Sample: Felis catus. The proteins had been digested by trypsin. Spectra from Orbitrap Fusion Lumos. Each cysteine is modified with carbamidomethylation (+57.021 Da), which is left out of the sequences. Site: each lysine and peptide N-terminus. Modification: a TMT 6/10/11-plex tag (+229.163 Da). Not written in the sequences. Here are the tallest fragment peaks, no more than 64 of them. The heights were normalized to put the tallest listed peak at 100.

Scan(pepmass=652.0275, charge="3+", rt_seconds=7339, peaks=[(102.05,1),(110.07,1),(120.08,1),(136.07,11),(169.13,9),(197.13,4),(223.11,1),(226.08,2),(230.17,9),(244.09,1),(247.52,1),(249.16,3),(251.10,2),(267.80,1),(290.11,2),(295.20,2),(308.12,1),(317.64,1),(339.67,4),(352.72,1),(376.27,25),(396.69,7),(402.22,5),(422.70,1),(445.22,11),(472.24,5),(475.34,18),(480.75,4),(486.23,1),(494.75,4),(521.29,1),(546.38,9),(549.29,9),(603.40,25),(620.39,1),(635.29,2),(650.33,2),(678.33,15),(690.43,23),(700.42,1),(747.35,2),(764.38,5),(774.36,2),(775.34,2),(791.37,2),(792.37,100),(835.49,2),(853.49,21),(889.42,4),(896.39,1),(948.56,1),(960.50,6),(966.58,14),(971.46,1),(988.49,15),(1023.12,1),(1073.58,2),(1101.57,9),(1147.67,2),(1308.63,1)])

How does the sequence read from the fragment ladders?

The precursor is at m/z 652.0275, its charge is 3+, and its neutral mass is 1953.061 Da.

y-ion series, C-terminus onward, starting at 19.018 (water plus a proton):
y1 376.27: +357.25 = K(+229.16)
y2 475.34: +99.07 = V
y3 546.38: +71.04 = A
y4 603.40: +57.02 = G
y5 690.43: +87.03 = S
y6 853.49: +163.06 = Y
y7 966.58: +113.09 = L/I
Step from the last y ion to MH+: 987.49 = an open gap

From a start of one proton (1.007), the b ions read from the N-terminal end:
b2 402.22: +401.21 = perhaps D + G, after taking off the terminal +229.16 (order unknown)
b3 549.29: +147.07 = F
b4 678.33: +129.04 = E
b5 792.37: +114.04 = N
b6 889.42: +97.05 = P
b7 988.49: +99.07 = V
b8 1101.57: +113.08 = L/I

So far the sequence reads [gap 401.21]FENPVLYSGAVK, with masses in place of the unread parts. L = Leu or Ile.

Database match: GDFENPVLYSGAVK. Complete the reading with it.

- [+229.1629]-GD: calculated 401.211, observed 401.21
The peptide's calculated mass is 1953.061 Da.

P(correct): 99%
Identified fragments: b5 792.37, y1 376.27, y4 603.40, y5 690.43, y6 853.49, y2 475.34, b7 988.49, b4 678.33, y7 966.58, imm(Y) 136.07, y3 546.38, whole tag 230.17, b8 1101.57, b3 549.29, int. PV-CO 169.13, a7 960.50, a5 764.38, b2 402.22, b6 889.42, int. PV 197.13, y6-H2O 835.49, a8 1073.58, a4 650.33, int. YSG-H2O 290.11, b5-NH3 775.34, int. EN-H2O 226.08, int. YS 251.10, b5-H2O 774.36, b7-NH3 971.46, int. YS-CO 223.11, a3 521.29, y7-H2O 948.56, imm(E) 102.05, imm(F) 120.08, int. YSG 308.12, int. EN 244.09